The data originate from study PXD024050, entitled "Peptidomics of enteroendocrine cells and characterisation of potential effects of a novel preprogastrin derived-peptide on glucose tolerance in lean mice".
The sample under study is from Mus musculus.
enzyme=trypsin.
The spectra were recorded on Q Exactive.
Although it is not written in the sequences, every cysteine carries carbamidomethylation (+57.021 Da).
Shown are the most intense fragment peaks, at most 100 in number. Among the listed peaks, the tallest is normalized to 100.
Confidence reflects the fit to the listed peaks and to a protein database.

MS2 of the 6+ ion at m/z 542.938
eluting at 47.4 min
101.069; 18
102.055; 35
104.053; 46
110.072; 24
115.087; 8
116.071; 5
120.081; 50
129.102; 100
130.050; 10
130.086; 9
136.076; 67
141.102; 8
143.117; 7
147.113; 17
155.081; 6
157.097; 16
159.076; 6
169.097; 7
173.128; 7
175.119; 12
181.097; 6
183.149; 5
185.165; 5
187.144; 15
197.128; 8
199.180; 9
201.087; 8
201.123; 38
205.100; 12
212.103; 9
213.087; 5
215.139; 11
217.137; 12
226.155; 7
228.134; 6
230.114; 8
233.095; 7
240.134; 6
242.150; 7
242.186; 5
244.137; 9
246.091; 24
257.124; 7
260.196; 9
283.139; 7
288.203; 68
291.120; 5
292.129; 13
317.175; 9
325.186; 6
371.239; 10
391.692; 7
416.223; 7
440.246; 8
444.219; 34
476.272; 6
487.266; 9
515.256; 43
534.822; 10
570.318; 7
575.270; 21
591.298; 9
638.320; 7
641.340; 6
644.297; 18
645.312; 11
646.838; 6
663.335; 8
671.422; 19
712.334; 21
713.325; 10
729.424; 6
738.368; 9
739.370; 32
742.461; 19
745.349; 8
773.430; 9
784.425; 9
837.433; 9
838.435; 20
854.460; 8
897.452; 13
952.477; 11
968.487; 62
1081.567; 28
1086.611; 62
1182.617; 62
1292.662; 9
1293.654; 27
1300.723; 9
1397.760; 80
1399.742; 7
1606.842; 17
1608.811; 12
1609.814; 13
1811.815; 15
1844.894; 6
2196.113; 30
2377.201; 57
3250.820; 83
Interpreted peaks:
y1: 175.119
y2: 288.203
y5: 575.270
y6: 712.334
y8: 897.452
y9: 968.487
y10: 1081.567
y11: 1182.617
y16: 1844.894
y20: 2377.201
b2: 244.137
b4: 444.219
b5: 515.256
b6: 644.297
b7: 745.349
y12-H2O: 1292.662
y12-NH3: 1293.654
y12-H2O++: 646.838
y19-H2O: 2196.113
b15-H2O: 1811.815
a4: 416.223
LAG internal: 242.150
E immonium: 102.055
M immonium: 104.053
H immonium: 110.072
Y immonium: 136.076
Best hit: SRAEAETMYQIKYEELQTLAGKHGDDLR
Estimated confidence: very high, 99%
Modifications: none; Chemical formula: C139H222N40O48S; Calculated mass: 3251.5881 Da; Share of listed intensity explained: 40%; Cleavages seen: 15 of 27; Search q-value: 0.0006; Protein's organism: Mus musculus; Neutral mass: 3251.584 Da